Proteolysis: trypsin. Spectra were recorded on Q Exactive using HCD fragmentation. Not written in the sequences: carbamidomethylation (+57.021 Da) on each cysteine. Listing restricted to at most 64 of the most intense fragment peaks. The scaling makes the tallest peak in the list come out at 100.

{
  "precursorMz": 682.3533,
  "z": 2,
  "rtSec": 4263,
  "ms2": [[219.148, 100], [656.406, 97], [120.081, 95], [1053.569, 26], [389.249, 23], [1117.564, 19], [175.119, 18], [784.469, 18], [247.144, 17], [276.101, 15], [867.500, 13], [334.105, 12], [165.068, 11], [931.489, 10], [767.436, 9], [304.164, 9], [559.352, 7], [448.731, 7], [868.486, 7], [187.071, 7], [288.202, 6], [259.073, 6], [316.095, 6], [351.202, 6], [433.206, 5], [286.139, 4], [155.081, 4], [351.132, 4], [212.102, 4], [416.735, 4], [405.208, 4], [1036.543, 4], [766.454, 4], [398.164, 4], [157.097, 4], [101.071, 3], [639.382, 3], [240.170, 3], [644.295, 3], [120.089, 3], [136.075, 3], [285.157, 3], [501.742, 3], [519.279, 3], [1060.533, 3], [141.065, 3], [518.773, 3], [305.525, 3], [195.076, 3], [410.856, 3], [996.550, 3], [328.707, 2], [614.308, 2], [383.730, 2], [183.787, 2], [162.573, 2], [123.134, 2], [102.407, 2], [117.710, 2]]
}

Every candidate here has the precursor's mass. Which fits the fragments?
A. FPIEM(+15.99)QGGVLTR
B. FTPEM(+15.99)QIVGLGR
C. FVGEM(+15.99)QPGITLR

Option C: FVGEM(+15.99)QPGITLR. Matching the b and y ions to the spectrum gives 2 for A, 1 for B and 13 for C.

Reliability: 99%
Peak identities: 101.071 -> imm Q, 120.081 -> imm F, 155.081 -> int PG, 157.097 -> int VG, 175.119 -> y1, 187.071 -> int GE, 219.148 -> a2, 247.144 -> b2, 276.101 -> int M(+15.99)Q, 286.139 -> int VGE, 288.202 -> y2, 304.164 -> b3, 316.095 -> int GEM(+15.99)-H2O, 328.707 -> y6++, 334.105 -> int GEM(+15.99), 383.730 -> y7-H2O++, 389.249 -> y3, 405.208 -> a4, 433.206 -> b4, 559.352 -> y5, 639.382 -> y6-NH3, 656.406 -> y6, 766.454 -> y7-H2O, 767.436 -> y7-NH3, 784.469 -> y7, 867.500 -> y8-CH4SO, 931.489 -> y8, 1053.569 -> y10-CH4SO, 1060.533 -> y9, 1117.564 -> y10